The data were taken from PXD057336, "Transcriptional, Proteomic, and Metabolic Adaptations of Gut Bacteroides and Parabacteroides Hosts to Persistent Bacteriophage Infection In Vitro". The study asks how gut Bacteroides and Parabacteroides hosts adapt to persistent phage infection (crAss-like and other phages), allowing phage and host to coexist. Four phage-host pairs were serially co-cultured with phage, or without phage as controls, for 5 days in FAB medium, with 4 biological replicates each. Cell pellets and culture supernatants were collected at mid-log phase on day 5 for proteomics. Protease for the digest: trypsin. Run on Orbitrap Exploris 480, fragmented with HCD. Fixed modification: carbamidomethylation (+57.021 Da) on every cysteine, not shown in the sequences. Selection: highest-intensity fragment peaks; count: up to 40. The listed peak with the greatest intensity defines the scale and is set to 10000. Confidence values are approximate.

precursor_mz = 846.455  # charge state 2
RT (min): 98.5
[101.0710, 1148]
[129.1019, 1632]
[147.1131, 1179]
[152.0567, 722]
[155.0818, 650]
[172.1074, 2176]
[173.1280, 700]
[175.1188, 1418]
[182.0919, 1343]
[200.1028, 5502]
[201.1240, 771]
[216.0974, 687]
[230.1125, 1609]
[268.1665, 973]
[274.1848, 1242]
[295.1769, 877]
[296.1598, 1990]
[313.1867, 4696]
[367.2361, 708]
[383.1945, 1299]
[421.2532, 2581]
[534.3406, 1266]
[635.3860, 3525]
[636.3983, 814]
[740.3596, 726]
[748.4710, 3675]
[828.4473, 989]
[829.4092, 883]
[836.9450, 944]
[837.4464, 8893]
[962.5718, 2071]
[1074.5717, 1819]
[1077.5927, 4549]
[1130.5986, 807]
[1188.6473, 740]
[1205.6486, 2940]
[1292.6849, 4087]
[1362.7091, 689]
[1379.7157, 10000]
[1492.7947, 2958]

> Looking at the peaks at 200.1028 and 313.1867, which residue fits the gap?
With a residue mass of 113.0841, leucine or isoleucine (L/I) matches the gap of 113.0839.

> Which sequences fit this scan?
#1 QAISSQDDVITLFVR [0.99]

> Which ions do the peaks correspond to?
m/z 101.0710: a1
m/z 172.1074: a2
m/z 173.1280: int IS-CO
m/z 175.1188: y1
m/z 182.0919: b2-H2O
m/z 200.1028: b2
m/z 201.1240: int IS
m/z 216.0974: int SQ
m/z 274.1848: y2
m/z 295.1769: b3-H2O
m/z 296.1598: b3-NH3
m/z 313.1867: b3
m/z 383.1945: b4-NH3
m/z 421.2532: y3
m/z 534.3406: y4
m/z 635.3860: y5
m/z 748.4710: y6
m/z 837.4464: p-H2O^2
m/z 962.5718: y8
m/z 1077.5927: y9
m/z 1205.6486: y10
m/z 1292.6849: y11
m/z 1379.7157: y12
m/z 1492.7947: y13